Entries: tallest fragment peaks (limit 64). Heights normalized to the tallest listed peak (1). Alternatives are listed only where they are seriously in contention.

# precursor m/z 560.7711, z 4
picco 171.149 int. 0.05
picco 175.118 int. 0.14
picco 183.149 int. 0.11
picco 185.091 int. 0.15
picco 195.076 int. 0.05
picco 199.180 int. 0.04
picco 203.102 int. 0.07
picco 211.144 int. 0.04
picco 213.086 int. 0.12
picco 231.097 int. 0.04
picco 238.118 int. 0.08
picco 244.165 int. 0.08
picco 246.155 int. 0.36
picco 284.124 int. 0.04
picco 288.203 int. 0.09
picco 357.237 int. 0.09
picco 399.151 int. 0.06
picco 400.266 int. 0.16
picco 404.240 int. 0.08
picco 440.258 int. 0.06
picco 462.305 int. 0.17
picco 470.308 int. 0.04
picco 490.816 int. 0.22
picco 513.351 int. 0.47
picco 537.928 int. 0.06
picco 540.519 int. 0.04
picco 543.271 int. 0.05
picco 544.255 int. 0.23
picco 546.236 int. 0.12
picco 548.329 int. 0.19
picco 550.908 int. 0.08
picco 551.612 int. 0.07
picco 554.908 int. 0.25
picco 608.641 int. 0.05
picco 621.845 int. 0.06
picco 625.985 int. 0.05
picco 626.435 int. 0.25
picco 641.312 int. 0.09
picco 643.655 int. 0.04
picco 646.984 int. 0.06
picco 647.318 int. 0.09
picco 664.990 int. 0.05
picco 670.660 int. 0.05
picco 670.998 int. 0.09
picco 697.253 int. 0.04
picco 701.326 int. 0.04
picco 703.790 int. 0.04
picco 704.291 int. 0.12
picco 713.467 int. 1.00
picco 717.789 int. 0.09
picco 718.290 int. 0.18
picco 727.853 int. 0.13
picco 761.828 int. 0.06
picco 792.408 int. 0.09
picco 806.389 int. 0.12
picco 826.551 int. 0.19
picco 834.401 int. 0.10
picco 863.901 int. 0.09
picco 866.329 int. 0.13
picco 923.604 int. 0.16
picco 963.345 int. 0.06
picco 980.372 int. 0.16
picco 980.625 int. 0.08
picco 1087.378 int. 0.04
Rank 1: ETADSHENNM(+15.99)DGPISLIRPK
Assignment confidence: 99%
Molecular formula: C92H150N28O35S | Theoretical neutral mass: 2239.0539 Da | Precursor error: +0.6 ppm | Share of listed intensity explained: 55% | Bond coverage: 13 of 19 | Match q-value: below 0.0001 | From protein: Zinc finger protein Helios (IKZF2, Q9UKS7) | Species: Homo sapiens | Neutral mass: 2239.055 Da
Matched peaks:
- 183.149: internal PI-28
- 203.102: a2
- 211.144: internal PI
- 213.086: b2-18
- 231.097: b2
- 244.165: y2
- 284.124: b3-18
- 357.237: y6^2
- 399.151: b4-18
- 400.266: y3
- 462.305: y8^2
- 470.308: internal SLIR
- 490.816: y9^2
- 513.351: y4
- 548.329: y10^2
- 608.641: y16^3
- 621.845: y11^2
- 626.435: y5
- 646.984: y17^3
- 647.318: y17^3 13C
- 670.660: y18^3
- 670.998: y18^3 13C
- 713.467: y6
- 826.551: y7
- 866.329: b8-18
- 923.604: y8
- 980.372: b9-18
- 980.625: y9

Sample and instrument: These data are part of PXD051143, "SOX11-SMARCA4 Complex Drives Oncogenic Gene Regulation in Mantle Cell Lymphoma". Origin (species): Homo sapiens. Sample details: strain: JVM2; material: nuclear protein extract; genotype: BioID2 only (control); treatment: doxycycline 0.1 ug/mL and biotin 50 uM; time: 24 h; extract: streptavidin pull-down of biotinylated proteins. Cleaved with trypsin. Instrument used: Orbitrap Fusion Lumos. Fragmentation used: HCD.